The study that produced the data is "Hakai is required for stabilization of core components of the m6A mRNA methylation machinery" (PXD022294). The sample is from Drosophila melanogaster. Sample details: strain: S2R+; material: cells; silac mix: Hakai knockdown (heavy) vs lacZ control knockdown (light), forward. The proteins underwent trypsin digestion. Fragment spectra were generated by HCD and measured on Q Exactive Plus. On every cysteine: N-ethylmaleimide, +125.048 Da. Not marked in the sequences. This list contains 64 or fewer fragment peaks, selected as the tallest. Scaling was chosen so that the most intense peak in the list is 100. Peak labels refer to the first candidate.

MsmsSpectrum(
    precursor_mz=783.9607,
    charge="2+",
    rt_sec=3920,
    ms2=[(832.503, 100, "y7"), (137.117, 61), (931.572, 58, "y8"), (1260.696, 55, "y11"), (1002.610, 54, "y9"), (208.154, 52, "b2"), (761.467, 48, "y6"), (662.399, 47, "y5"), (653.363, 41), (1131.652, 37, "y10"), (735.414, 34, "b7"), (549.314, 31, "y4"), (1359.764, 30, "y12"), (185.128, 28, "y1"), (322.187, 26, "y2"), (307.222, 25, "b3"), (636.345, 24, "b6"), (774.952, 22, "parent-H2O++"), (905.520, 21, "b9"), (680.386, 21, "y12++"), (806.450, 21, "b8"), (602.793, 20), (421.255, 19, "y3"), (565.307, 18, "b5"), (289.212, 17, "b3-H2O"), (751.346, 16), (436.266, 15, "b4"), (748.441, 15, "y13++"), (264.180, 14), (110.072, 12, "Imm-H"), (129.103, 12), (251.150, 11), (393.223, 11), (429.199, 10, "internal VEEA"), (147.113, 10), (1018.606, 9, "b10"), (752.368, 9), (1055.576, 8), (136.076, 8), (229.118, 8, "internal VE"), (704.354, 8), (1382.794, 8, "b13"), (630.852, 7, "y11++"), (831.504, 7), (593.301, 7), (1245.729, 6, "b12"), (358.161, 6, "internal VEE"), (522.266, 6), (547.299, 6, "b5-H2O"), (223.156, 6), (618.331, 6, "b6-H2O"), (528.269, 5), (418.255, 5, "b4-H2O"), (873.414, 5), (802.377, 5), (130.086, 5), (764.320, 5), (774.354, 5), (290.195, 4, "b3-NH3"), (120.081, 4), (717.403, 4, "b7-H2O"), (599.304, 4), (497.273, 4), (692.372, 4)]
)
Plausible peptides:
1) AK[Label:13C(6)15N(2)]VEEAVAVLQVHR[Label:13C(6)15N(4)] [0.99]
PTMs: a heavy SILAC label on K2 and a heavy SILAC label on R14
Formula: C56[13C]12H117N15[15N]6O20
Monoisotopic mass: 1565.9008 Da
Mass error: +3.8 ppm
Share of listed intensity explained: 75%
Backbone bonds with an ion: 13 of 13
Protein match: Polyadenylate-binding protein (pAbp, P21187)
Position in protein: 615-628
Taxon: Drosophila melanogaster
Observed mass: 1565.907 Da
Residues the ladder does not order: none